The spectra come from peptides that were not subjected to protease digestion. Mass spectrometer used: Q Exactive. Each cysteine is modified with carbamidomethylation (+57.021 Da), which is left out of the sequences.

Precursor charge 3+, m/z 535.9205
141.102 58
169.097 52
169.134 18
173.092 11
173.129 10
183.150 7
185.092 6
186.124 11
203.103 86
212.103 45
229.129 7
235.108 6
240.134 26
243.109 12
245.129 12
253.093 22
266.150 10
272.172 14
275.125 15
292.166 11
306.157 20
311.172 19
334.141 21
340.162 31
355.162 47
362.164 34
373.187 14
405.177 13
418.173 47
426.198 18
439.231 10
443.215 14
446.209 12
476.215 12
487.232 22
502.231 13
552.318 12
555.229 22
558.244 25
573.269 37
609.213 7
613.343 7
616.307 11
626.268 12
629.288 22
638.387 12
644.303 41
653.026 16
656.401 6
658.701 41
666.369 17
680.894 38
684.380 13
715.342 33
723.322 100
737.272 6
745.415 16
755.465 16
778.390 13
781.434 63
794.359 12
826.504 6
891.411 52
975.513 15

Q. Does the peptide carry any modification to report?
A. None to report.

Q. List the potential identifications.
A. APAADFAAPAPAHHDF, probability 98%

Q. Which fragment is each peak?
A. 141.102 = a2, 169.097 = b2, 240.134 = b3, 266.150 = internal PAP, 306.157 = internal PAH, 311.172 = b4, 334.141 = internal ADF, 355.162 = internal PAAD, 362.164 = y6^2, 405.177 = internal AADF, 418.173 = y3, 426.198 = b5, 443.215 = internal PAHH, 446.209 = y8^2, 502.231 = internal PAADF, 555.229 = y4, 558.244 = internal PAHHD, 573.269 = b6, 616.307 = a7, 626.268 = y5, 644.303 = b7, 715.342 = b8, 723.322 = y6, 794.359 = y7, 891.411 = y8

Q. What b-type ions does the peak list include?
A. b2, b3, b4, b5, b6, b7 and b8.

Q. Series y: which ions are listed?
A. y3, y4, y5, y6, y7 and y8.

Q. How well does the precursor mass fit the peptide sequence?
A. Against the calculated m/z of 535.9197, the error is +1.5 ppm.

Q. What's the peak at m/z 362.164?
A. m/z 362.164 corresponds to y6^2, i.e. the last 6 residues (PAHHDF), charge 2+.